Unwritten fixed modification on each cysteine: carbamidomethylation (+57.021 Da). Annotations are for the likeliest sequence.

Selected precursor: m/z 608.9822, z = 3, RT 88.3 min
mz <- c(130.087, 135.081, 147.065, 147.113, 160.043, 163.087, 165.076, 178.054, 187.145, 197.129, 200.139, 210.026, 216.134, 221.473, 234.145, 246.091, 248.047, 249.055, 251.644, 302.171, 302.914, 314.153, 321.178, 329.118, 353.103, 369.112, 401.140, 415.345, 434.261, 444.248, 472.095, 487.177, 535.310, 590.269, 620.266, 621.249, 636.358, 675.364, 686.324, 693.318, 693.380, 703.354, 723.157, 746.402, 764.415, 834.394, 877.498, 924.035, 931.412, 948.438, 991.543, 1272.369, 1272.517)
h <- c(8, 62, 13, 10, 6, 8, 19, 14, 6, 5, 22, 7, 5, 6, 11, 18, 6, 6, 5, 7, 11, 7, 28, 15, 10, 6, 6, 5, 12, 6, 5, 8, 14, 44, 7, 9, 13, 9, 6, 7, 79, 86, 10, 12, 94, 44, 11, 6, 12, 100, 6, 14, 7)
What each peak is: 130.09 [y1-NH3]; 147.11 [y1]; 163.09 [a1]; 216.13 [y2-H2O]; 234.15 [y2]; 246.09 [int(MN)]; 302.17 [int(TLS)]; 321.18 [y3]; 434.26 [y4]; 535.31 [y5]; 590.27 [b4]; 636.36 [y6]; 675.36 [y7-H2O]; 686.32 [b5-NH3]; 693.38 [y7]; 703.35 [b5]; 746.40 [y8-H2O]; 764.42 [y8]; 834.39 [b6]; 877.50 [y9]; 931.41 [b7-NH3]; 948.44 [b7]; 991.54 [y10]
Proposed peptides:
1. (carb)-FRQDLMNIAGTTLSSK | highly likely, 85%
2. another sequence or form | less likely, 15%
PTMs: carbamylation on the N-terminus
Precursor error: +2.6 ppm
Share of listed intensity explained: 67%
Cleavages seen: 12 of 15
Protein's organism: Homo sapiens
Precursor neutral mass: 1823.925 Da
Residues the ladder does not order: F1-D4

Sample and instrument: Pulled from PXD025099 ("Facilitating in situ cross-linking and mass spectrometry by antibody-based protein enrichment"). This one is from Homo sapiens. Conditions of this sample: treatment: no cross-linker; extract: anti-CCT antibody immunoprecipitation. Peptides were produced with trypsin as the protease. MS2 spectra: HCD, acquired on Q Exactive HF.